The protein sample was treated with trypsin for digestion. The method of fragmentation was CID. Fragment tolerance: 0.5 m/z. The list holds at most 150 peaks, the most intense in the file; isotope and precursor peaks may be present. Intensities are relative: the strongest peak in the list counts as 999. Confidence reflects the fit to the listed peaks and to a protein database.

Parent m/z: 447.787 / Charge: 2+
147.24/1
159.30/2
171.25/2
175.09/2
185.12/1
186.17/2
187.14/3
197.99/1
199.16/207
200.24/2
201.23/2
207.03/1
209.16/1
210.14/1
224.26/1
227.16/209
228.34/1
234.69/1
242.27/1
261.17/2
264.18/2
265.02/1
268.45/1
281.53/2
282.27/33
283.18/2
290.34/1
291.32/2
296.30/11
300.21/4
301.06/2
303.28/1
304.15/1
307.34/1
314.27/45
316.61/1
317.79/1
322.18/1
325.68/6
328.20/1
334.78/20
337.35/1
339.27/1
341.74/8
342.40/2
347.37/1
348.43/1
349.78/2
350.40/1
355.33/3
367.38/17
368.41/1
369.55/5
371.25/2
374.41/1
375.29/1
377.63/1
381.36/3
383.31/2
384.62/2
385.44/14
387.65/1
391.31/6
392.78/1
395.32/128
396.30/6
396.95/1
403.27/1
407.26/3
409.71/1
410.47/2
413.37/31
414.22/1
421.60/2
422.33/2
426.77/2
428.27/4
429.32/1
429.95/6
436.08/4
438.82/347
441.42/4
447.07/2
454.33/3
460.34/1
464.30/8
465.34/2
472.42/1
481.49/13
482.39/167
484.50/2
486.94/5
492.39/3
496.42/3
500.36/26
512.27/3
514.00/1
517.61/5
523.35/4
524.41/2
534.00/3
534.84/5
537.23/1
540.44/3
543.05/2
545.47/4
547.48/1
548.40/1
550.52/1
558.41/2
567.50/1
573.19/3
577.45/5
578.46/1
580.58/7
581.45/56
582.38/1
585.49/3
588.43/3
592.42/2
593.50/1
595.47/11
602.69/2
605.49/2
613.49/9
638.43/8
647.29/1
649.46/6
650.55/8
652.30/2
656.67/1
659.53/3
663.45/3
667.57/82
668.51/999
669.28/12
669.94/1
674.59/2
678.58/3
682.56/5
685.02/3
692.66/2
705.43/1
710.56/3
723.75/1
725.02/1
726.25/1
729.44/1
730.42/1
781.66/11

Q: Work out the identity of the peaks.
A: 282.27: y2 +PR[Label:13C(6)15N(4)], 395.32: y3 +L, 482.39: y4 +S, 581.45: y5 +V, 668.51: y6 +S, 334.78: y6^2, 227.16: b2 +LI, 314.27: b3 +S, 413.37: b4 +V, 500.36: b5 +S, 199.16: a2, 438.82: parent-H2O^2, 396.30: y3 13C, 414.22: b4 13C, 582.38: y5 13C

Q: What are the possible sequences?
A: LISVSLPR[Label:13C(6)15N(4)]
How sure: 99%